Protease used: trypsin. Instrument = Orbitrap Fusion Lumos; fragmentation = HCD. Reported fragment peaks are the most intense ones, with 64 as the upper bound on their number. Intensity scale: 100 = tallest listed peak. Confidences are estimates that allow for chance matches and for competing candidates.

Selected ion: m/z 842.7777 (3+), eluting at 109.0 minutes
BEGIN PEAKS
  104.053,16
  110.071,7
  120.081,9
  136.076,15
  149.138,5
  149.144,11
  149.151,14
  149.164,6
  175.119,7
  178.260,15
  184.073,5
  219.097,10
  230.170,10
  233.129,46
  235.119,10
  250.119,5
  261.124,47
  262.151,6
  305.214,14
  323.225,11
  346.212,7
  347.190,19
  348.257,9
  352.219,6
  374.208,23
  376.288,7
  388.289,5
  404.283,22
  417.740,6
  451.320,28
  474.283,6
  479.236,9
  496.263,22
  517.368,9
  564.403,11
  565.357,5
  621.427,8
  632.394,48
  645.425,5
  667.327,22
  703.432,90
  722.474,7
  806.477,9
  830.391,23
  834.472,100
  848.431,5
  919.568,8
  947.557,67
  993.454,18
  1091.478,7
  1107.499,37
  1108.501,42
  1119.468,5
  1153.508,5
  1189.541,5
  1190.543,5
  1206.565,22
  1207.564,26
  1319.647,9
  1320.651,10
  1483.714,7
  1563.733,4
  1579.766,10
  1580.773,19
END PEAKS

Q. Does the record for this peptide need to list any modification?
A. Yes, it bears a TMTpro tag on the N-terminus.

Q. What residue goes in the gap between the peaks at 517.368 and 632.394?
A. Gap: 115.026 | Match: aspartate (D) | Residue mass: 115.027

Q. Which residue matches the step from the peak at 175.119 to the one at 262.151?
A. Subtraction gives 87.032, which matches the residue mass of serine (S) (87.032).

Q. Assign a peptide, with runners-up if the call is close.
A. [TMTpro]-VLDAMLPYLVNYYGNPHSR (confident)

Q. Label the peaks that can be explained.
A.
| m/z | ion |
|---|---|
| 104.053 | immonium M |
| 110.071 | immonium H |
| 136.076 | immonium Y |
| 175.119 | y1 |
| 233.129 | int(PY-CO) |
| 235.119 | int(PH) |
| 261.124 | int(PY) |
| 262.151 | y2 |
| 305.214 | intact tag |
| 374.208 | int(LPY) |
| 376.288 | a1 |
| 404.283 | b1 |
| 479.236 | y4-NH3 |
| 496.263 | y4 |
| 517.368 | b2 |
| 632.394 | b3 |
| 667.327 | y6 |
| 703.432 | b4 |
| 806.477 | a5 |
| 830.391 | y7 |
| 834.472 | b5 |
| 947.557 | b6 |
| 993.454 | y8 |
| 1107.499 | y9 |
| 1108.501 | y9 iso1 |
| 1189.541 | y10-NH3 |
| 1190.543 | y10-NH3 iso1 |
| 1206.565 | y10 |
| 1207.564 | y10 iso1 |
| 1319.647 | y11 |
| 1320.651 | y11 iso1 |
| 1579.766 | y13 |

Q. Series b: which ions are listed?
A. b1, b2, b3, b4, b5 and b6.

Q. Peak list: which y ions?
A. y1, y2, y4, y6, y7, y8, y9, y10, y11 and y13.